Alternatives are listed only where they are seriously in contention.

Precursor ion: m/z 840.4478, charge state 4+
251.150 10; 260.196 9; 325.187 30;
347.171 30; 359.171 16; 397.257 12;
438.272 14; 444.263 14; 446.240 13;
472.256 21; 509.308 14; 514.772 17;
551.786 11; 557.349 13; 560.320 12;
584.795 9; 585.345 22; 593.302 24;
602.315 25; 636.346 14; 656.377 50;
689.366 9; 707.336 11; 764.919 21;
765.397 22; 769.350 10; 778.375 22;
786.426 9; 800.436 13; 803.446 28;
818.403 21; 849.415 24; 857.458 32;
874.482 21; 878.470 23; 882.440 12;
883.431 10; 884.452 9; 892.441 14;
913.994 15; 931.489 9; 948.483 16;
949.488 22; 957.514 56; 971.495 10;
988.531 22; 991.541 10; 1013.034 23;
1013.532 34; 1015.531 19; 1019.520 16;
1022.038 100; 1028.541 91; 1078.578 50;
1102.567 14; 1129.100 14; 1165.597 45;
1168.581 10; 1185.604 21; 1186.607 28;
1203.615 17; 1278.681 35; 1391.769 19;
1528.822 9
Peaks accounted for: y(2) (260.196), y(3) (397.257), y(4) (560.320), y(5) (689.366), y(6) (818.403), y(7) (931.489), y(8) (1028.541), y(8)^2 (514.772), y(9) (1165.597), y(10) (1278.681), y(11) (1391.769), y(12) (1528.822), y(12)^2 (764.919), y(13)^2 (800.436), y(14)^2 (857.458), y(15)^2 (913.994), y(16)^2 (957.514), y(17)^2 (1022.038), y(18)^2 (1078.578), y(19)^2 (1129.100), b(3) (359.171), b(4) (472.256), b(5) (585.345), b(6) (656.377), b(7) (803.446), b(8) (874.482), b(9) (988.531), b(10) (1102.567), b(11) (1203.615), y(17)-18^2 (1013.034), y(17)-17^2 (1013.532), b(7)-17 (786.426), b(9)-17 (971.495), b(11)-18 (1185.604), a(4) (444.263), internal-HL (251.150), internal-PNL (325.187), internal-PNLL (438.272), internal-PNLLA (509.308), internal-PIEEYH (769.350), b(11)-18 13C (1186.607)
Putative peptide: FPNLLAFANNTIESINAHLLHPIEEYHLK
Confidence: fairly confident, 90%
Also possible: PFNLLAFANNTIESINAHLLHPIEEYHLK - doubtful, 10%
These differ by one swap of neighbours.
Mods: none | Calculated monoisotopic mass: 3357.7510 Da | Share of listed intensity explained: 73% | Bond coverage: 25 of 28 | Neutral mass: 3357.762 Da
Probably mixed in: AQFVPLPVSVSVEFAVAATDC[Carbamidomethyl]IAK, 3+, precursor 840.45. Ions: b(3) (347.171), b(4) (446.240), y(6) (707.336), y(7) (778.375), y(8) (849.415), y(9) (948.483), y(10) (1019.520)

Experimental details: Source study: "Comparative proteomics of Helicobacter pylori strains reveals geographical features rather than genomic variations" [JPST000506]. Digest: trypsin.